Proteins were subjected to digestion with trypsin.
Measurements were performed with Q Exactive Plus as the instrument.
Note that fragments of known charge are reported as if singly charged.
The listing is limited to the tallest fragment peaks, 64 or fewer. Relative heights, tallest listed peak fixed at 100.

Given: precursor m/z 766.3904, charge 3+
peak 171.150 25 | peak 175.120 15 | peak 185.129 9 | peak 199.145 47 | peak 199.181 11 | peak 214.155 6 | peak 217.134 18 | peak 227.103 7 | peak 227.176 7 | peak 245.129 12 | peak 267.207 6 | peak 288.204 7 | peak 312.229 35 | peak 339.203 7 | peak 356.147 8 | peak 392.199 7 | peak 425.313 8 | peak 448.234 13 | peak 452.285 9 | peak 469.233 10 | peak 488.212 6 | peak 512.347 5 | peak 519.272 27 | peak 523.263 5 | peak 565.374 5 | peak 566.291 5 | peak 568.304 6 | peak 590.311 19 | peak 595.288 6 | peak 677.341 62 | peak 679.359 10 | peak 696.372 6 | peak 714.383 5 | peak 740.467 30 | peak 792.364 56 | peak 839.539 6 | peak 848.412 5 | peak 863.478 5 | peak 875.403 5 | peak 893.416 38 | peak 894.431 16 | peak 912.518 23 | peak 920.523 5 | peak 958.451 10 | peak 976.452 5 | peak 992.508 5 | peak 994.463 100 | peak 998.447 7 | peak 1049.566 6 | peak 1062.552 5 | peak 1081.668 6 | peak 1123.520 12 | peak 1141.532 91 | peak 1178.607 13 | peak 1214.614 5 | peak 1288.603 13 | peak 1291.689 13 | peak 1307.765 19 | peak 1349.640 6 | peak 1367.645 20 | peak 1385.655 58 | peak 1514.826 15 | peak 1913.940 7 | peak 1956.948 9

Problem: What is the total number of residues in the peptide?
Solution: The peptide has 22 residues.

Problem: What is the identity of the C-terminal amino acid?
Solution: R, that is, arginine.

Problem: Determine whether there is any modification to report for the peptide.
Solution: Yes, the following: carbamidomethylation on C20.

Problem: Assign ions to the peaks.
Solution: a2 171.15, y1 175.12, b2 199.15, internal-IL-28 199.18, internal-PF-28 217.13, internal-IL 227.18, internal-PF 245.13, y2 288.20, b3 312.23, internal-PFF 392.20, b4 425.31, y3 448.23, b5 512.35, y4 519.27, b6-18 565.37, y5 590.31, y6 677.34, y7 792.36, y8-18 875.40, y8 893.42, b10 912.52, y9-18 976.45, y9 994.46, y10-18 1123.52, y10 1141.53, y11 1288.60, y12-18 1367.65, y12 1385.66

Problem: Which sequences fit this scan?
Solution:
1. VVILSAGTGNPFFTTDSAAC[Carbamidomethyl]LR - firm

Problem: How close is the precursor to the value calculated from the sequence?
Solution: From the calculated m/z, 766.3913, an error of -1.2 ppm follows.